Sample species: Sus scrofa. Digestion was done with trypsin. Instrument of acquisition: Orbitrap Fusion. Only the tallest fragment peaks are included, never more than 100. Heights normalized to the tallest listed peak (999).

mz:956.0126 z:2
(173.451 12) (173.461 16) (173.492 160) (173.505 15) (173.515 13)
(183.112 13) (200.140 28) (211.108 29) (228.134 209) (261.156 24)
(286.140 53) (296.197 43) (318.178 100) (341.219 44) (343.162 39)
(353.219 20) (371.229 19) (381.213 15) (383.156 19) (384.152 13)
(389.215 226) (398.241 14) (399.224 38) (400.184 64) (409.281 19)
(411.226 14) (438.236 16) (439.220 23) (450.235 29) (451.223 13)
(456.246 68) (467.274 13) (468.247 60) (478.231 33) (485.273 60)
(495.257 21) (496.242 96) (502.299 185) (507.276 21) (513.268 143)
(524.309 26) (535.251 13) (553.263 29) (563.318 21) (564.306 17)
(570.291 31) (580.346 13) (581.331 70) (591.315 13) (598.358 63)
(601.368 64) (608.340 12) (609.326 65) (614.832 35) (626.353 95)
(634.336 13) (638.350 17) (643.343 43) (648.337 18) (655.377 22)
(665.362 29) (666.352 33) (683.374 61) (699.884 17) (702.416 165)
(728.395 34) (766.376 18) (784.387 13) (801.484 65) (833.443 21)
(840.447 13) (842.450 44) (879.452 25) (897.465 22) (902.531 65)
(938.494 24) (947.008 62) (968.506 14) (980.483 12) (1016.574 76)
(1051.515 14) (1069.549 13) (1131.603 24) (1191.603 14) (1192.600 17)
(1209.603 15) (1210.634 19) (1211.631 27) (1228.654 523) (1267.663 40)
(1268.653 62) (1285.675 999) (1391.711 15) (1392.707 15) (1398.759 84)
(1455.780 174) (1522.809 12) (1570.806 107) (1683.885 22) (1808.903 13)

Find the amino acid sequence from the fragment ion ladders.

With m/z 956.0126 and charge 2+, the precursor has a neutral mass of 1910.011 Da.

Reading from the C-terminal end, the y series starts at water plus a proton (19.018):
y2 261.156: +242.138 = a gap that could be E + L/I, or K + N
y3 318.178: +57.022 = G
y4 389.215: +71.037 = A
y5 502.299: +113.084 = L/I
y6 601.368: +99.069 = V
y7 702.416: +101.048 = T
y8 801.484: +99.068 = V
y9 902.531: +101.047 = T
y10 1016.574: +114.043 = N
y11 1131.603: +115.029 = D
y12 1228.654: +97.051 = P
y13 1285.675: +57.021 = G
y14 1398.759: +113.084 = L/I
y15 1455.780: +57.021 = G
y16 1570.806: +115.026 = D
y17 1683.885: +113.079 = L/I
The whole peptide (MH+) lies 227.13 above the last y ion, matching a gap that could be A + R, or L/I + N, or Q + V

Series: b; read from: N-terminus; start: a proton (1.007):
b2 228.134: +227.127 = a gap that could be A + R, or L/I + N, or Q + V
b3 341.219: +113.085 = L/I
b4 456.246: +115.027 = D
b5 513.268: +57.022 = G
b6 626.353: +113.085 = L/I
b7 683.374: +57.021 = G
b? 1209.603: +526.229 = unidentified residues
b? 1522.809: +313.206 = unidentified residues

Partial sequence: <gap 227.127>LDGLGPDNTVTVLAG<gap 242.138>. Each L may be isoleucine.

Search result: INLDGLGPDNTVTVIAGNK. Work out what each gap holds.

227.127 = IN (calculated 227.127)
242.138 = NK (calculated 242.138)
Peptide mass: 1910.011 Da (calculated).

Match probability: 0.98
Ions assigned: y2 at 261.156 | y3 at 318.178 | y4 at 389.215 | y5 at 502.299 | y6 at 601.368 | y7 at 702.416 | y8 at 801.484 | y9 at 902.531 | y10 at 1016.574 | y11 at 1131.603 | y12 at 1228.654 | y12 2+ at 614.832 | y13 at 1285.675 | y13 2+ at 643.343 | y14 at 1398.759 | y14 2+ at 699.884 | y15 at 1455.780 | y15 2+ at 728.395 | y16 at 1570.806 | y17 at 1683.885 | y17 2+ at 842.450 | b2 at 228.134 | b3 at 341.219 | b4 at 456.246 | b5 at 513.268 | b6 at 626.353 | b7 at 683.374 | b12 at 1209.603 | b15 at 1522.809 | y5-NH3 at 485.273 | y12-H2O at 1210.634 | y12-NH3 at 1211.631 | y13-H2O at 1267.663 | y13-NH3 at 1268.653 | y13-H2O 2+ at 634.336 | y17-H2O 2+ at 833.443 | b2-NH3 at 211.108 | b4-H2O at 438.236 | b4-NH3 at 439.220 | b5-H2O at 495.257 | b5-NH3 at 496.242 | b6-H2O at 608.340 | b6-NH3 at 609.326 | b7-H2O at 665.362 | b7-NH3 at 666.352 | b12-H2O at 1191.603 | b14-H2O at 1391.711 | b14-NH3 at 1392.707 | a2 at 200.140 | a6 at 598.358 | a7 at 655.377 | prec-H2O 2+ at 947.008 | internal-LDG at 286.140 | internal-NLD at 343.162 | internal-GPDN at 384.152 | internal-LDGL at 399.224 | internal-NLDG at 400.184 | b12-H2O isotope at 1192.600